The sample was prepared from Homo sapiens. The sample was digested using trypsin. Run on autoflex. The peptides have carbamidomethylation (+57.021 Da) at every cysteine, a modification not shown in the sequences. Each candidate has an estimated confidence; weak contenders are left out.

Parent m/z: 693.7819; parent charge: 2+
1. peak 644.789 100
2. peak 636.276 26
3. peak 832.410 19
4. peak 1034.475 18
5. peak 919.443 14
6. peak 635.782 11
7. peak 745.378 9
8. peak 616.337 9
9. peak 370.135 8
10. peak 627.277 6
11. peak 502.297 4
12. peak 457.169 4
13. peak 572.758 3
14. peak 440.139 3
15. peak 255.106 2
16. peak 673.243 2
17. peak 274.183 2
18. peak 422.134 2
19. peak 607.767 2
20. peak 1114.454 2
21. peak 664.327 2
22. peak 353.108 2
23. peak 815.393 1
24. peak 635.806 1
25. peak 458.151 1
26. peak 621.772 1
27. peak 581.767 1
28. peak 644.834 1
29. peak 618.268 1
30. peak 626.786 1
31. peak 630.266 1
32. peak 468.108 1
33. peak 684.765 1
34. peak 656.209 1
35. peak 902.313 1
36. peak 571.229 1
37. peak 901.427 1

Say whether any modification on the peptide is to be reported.
Yes. Mods: phosphorylation on S2.

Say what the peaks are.
644.79 is parent-H3PO4++; 832.41 is y(7); 1034.48 is y(9); 919.44 is y(8); 745.38 is y(6); 616.34 is y(5); 370.14 is b(4)-H3PO4; 502.30 is y(4); 457.17 is b(5)-H3PO4; 572.76 is y(10)-H2O++; 255.11 is b(3)-H3PO4; 673.24 is b(7)-H3PO4; 274.18 is y(2); 1114.45 is b(11)-H3PO4; 581.77 is y(10)++; 468.11 is b(4); 684.77 is parent-H2O++; 902.31 is b(9)-H3PO4; 901.43 is y(8)-H2O

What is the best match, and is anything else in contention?
GS(ph)QDSSENDLVR
Chance of being right: 99%
Next best: none

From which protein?
Villin-like protein (VILL, O15195), residues 761 to 772.